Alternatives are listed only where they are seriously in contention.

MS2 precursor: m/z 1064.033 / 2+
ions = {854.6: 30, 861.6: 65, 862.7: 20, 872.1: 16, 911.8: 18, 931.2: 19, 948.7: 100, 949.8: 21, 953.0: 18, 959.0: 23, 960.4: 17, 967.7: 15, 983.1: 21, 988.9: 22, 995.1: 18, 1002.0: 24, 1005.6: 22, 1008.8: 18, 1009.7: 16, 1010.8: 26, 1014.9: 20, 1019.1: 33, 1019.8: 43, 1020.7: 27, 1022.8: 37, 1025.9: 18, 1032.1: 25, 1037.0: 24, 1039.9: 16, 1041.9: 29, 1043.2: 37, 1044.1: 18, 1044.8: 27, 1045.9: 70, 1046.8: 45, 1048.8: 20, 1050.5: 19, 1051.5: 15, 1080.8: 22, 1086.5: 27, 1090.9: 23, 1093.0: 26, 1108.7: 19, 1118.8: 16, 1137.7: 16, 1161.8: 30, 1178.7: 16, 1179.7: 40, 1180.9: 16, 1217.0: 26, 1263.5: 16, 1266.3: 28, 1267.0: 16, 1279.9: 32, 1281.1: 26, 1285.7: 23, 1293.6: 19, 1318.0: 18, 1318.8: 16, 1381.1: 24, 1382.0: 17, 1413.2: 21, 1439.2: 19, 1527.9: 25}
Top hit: NTALTVFFDVASPTTQEASK, probable
Modifications: none
Chemical formula: C94H147N23O33
Monoisotopic mass: 2126.0532 Da
Matched intensity: 26%
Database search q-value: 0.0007
Order not shown by the fragments: N1-V6, F7-D9, P13-K20
Ion assignments:
y8	861.6
y8 13C	862.7
y9	948.7
y9 13C	949.8
y10	1019.8
y10 13C	1020.7
b10	1108.7
y11	1118.8
b11-H2O	1161.8
b11	1179.7
b11 13C	1180.9
y14	1527.9

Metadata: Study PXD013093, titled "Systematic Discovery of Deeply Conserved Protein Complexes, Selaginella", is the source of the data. Sample species: Selaginella moellendorffii. Peptides were produced with trypsin as the protease. Run on Orbitrap Fusion Lumos. Low-resolution MS/MS; allow 0.5 m/z on fragment masses.